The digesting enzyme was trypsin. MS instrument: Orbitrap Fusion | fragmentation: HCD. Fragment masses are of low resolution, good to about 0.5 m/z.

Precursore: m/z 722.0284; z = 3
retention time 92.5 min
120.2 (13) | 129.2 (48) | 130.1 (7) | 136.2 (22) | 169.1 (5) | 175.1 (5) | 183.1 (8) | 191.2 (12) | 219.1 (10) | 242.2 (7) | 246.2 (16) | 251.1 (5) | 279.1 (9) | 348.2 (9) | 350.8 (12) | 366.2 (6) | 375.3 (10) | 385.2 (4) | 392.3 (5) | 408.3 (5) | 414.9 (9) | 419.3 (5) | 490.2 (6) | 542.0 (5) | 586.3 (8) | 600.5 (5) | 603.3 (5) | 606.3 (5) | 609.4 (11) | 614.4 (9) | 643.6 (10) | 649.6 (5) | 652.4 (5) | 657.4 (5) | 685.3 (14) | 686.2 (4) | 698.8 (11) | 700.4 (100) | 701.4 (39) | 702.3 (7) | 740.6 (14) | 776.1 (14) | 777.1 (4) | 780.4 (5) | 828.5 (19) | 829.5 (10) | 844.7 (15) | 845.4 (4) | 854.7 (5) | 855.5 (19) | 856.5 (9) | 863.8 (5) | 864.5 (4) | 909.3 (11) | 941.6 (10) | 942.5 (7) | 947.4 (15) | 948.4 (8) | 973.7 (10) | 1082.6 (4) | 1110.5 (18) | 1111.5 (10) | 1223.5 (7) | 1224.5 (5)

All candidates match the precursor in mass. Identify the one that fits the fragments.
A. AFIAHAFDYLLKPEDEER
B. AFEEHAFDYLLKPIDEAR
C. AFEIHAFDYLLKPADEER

AFEEHAFDYLLKPIDEAR, option B. The number of matched b and y ions is 4 for A, 23 for B and 7 for C.

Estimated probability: 99%
Identified fragments:
  175.1 y1
  246.2 y2
  375.3 y3
  490.2 y4
  700.4 y6
  350.8 y6 2+
  828.5 y7
  414.9 y7 2+
  941.6 y8
  609.4 y10 2+
  740.6 y12 2+
  776.1 y13 2+
  844.7 y14 2+
  909.3 y15 2+
  973.7 y16 2+
  219.1 b2
  348.2 b3
  614.4 b5
  685.3 b6
  947.4 b8
  1110.5 b9
  1223.5 b10
  191.2 a2
  657.4 a6
  586.3 y5-NH3 or a5
  120.2 imm(F)
  136.2 imm(Y)
  686.2 b6 isotope
  701.4 y6 isotope
  829.5 y7 isotope
  942.5 y8 isotope
  948.4 b8 isotope
  1111.5 b9 isotope
  1224.5 b10 isotope